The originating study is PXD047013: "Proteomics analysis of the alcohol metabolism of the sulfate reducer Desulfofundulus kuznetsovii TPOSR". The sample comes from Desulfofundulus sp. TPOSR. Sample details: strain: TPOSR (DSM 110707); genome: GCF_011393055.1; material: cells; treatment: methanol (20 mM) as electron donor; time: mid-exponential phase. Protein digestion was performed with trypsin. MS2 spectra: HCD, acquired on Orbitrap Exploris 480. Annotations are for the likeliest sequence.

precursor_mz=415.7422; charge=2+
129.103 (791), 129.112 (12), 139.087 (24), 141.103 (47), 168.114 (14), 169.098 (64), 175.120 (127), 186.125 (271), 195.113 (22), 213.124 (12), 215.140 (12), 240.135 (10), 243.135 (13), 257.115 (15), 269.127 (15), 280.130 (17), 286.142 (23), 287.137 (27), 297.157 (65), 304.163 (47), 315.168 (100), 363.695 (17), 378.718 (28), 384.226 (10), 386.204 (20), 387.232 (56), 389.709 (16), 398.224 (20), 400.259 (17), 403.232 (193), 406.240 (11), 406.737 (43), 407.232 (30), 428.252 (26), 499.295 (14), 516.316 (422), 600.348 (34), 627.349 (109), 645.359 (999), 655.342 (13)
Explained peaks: [(645.359, "y5"), (516.316, "y4"), (186.125, "b2"), (403.232, "y3"), (175.120, "y1"), (627.349, "y5-18"), (315.168, "b3"), (297.157, "b3-18"), (169.098, "b2-17"), (387.232, "y6(2+)"), (304.163, "y2"), (406.737, "p-18(2+)"), (407.232, "p-17(2+)"), (378.718, "y6-17(2+)"), (287.137, "y2-17"), (428.252, "b4"), (386.204, "y3-17"), (400.259, "a4"), (499.295, "y4-17"), (168.114, "b2-18"), (243.135, "int EI"), (129.112, "immonium R"), (215.140, "int EI-28")]
Candidate: GKEIVER - 0.99
Mods: none; Calculated monoisotopic mass: 829.4658 Da; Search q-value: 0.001; Residues whose order the peaks leave open: none